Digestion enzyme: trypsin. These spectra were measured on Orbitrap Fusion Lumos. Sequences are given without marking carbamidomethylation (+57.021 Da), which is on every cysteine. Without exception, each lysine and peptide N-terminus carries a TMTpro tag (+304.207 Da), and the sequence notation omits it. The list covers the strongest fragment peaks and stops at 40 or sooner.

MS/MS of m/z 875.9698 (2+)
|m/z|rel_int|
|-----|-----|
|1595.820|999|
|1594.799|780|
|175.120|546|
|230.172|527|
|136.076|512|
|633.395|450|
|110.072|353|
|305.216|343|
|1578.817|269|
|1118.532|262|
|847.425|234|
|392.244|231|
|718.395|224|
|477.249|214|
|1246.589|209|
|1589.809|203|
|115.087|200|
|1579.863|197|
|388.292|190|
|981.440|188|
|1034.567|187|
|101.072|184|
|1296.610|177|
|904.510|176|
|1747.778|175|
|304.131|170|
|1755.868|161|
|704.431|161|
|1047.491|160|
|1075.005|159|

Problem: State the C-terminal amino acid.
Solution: That is arginine (R).

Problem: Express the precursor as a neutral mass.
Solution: The calculation (m/z − 1.00728) × 2 returns 1749.925 Da.

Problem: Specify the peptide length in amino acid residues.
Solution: Peptide length = 13 residues.

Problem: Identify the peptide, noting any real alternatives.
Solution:
  SLQAAEEQLSQSR (high)

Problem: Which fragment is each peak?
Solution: y1 175.120 | b3 633.395 | whole tag 305.216 | y10 1118.532 | y7 847.425 | b1 392.244 | y6 718.395 | y4 477.249 | y11 1246.589 | Imm-Q 101.072 | b6 904.510 | b4 704.431 | y9 1047.491

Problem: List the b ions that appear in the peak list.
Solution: b1, b3, b4 and b6.